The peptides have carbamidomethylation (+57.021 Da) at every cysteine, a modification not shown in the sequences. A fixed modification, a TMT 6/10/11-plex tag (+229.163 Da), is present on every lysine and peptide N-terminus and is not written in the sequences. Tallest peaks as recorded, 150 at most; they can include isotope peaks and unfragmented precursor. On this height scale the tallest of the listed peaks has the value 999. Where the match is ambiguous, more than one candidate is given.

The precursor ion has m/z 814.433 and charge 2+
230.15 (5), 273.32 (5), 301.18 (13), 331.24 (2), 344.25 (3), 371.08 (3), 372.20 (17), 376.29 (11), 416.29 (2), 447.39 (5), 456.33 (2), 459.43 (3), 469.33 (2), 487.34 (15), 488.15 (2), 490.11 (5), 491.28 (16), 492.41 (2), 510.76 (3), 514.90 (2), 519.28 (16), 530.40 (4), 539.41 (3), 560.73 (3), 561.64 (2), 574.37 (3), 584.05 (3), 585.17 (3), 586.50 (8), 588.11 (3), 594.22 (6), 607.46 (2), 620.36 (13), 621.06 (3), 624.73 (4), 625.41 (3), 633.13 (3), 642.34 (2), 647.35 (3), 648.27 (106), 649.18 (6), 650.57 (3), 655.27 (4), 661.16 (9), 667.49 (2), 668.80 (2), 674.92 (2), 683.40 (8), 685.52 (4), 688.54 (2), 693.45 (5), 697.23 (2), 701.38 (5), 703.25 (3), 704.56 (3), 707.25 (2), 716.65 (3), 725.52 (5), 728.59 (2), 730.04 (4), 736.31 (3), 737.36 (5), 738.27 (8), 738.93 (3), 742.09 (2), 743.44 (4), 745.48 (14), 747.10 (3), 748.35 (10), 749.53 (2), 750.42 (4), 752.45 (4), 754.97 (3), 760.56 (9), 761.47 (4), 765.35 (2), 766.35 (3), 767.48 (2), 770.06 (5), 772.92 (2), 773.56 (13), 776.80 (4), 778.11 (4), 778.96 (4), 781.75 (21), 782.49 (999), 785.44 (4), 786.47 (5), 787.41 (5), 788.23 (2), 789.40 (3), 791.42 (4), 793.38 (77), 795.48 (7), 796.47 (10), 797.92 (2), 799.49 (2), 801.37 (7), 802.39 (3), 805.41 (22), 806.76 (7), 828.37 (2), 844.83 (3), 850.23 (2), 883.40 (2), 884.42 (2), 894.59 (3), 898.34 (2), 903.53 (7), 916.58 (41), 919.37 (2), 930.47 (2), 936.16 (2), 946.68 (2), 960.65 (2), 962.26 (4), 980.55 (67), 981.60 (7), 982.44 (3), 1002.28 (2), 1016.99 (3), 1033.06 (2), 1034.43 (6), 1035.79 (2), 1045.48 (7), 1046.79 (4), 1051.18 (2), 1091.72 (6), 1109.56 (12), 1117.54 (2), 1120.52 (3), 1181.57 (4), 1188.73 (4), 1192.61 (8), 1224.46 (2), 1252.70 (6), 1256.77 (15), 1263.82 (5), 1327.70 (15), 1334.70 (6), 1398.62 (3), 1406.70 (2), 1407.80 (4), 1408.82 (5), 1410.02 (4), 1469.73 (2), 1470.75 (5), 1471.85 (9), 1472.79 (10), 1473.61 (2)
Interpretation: AAFEPASM[Oxidation]MAK
Reliability: about even, 50%
Alternatives: AAFEPASMM[Oxidation]AK - about even, 45%
These differ only in where the modification sits.
From protein: Tubulin alpha chain (PAPYR_3322, A0ABQ8UMB2)
Neutral mass: 1626.851 Da
Fragment ions (top candidate):
| m/z | ion |
|---|---|
| 980.55 | y7 |
| 648.27 | b4 |
| 805.41 | precursor-18^2+ |
| 649.18 | b4 isotope |
| 981.60 | y7 isotope |

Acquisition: The sample material stems from Paratrimastix pyriformis. Conditions of this sample: material: cells; tmt channels: differential centrifugation subcellular fractions (LOPIT). Proteolytic enzyme: trypsin. MS2 spectra: CID, acquired on Orbitrap Fusion. Fragment masses are of low resolution, good to about 0.5 m/z.